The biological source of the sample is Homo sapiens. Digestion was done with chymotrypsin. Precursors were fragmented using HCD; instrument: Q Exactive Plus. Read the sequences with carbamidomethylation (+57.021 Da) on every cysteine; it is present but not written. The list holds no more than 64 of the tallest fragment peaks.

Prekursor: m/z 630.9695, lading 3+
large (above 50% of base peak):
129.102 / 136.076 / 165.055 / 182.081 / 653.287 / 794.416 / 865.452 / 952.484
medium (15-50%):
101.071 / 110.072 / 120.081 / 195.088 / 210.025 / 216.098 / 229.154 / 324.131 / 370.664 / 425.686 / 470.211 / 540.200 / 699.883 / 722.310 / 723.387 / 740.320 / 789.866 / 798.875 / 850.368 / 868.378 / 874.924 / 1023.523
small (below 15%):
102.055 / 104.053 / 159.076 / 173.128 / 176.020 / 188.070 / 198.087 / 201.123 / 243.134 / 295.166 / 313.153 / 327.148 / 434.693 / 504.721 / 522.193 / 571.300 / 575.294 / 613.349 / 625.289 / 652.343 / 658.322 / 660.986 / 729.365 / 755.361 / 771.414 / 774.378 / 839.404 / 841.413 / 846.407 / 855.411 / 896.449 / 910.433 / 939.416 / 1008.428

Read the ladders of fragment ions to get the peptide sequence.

Precursor: m/z 630.9695; charge: 3+; neutral mass: 1889.887 Da.

y ions read from the C-terminal end; the starting point is water plus a proton (19.018):
y1 182.081: +163.063 = Y
y2 295.166: +113.085 = L/I
y(n) 652.343: +357.177 = a gap, left open
y(n) 794.416: +142.073 = possibly A + A
y(n) 865.452: +71.036 = A
y(n) 952.484: +87.032 = S
y(n) 1023.523: +71.039 = A
Whole peptide (MH+) minus the last y ion: 867.37 = a gap, left open

We read the b series from the N-terminus, starting from a proton (1.007):
b2 195.088: +194.081 = possibly G + H (order not shown)
b3 324.131: +129.043 = E
b5 540.200: +216.069 = possibly D + T, or E + S (order not shown)
b6 653.287: +113.087 = L/I
b7 740.320: +87.033 = S
b8 868.378: +128.058 = Q
b9 939.416: +71.038 = A

That gives <gap 194.081>E<gap 216.069>LSQASA<gap 142.073><gap 357.177>LY; these steps do not settle the rest. Mass does not tell L from I, so L stands for either.

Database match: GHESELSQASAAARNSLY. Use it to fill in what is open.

GH accounts for the 194.081 gap (calc. 194.080).
SE accounts for the 216.069 gap (calc. 216.075).
AA accounts for the 142.073 gap (calc. 142.074).
RNS accounts for the 357.177 gap (calc. 357.176).
Total: 1889.887 Da calculated, 1889.887 Da from the precursor.

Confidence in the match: 0.99
Marked peaks: 182.08 (y1), 295.17 (y2), 652.34 (y5), 794.42 (y7), 865.45 (y8), 952.48 (y9), 1023.52 (y10), 195.09 (b2), 324.13 (b3), 540.20 (b5), 653.29 (b6), 327.15 (b6^2), 740.32 (b7), 370.66 (b7^2), 868.38 (b8), 434.69 (b8^2), 939.42 (b9), 470.21 (b9^2), 755.36 (b15^2), 798.88 (b16^2), 855.41 (b17^2), 522.19 (b5-18), 722.31 (b7-18), 850.37 (b8-18), 425.69 (b8-18^2), 1008.43 (b10-18), 504.72 (b10-18^2), 789.87 (b16-18^2), 846.41 (b17-18^2), 625.29 (parent-17^3), 159.08 (internal AS), 173.13 (internal LS-28), 198.09 (internal SQ-18), 201.12 (internal LS), 216.10 (internal SQ), 243.13 (internal EL), 101.07 (imm(Q)), 102.06 (imm(E)), 110.07 (imm(H)), 136.08 (imm(Y))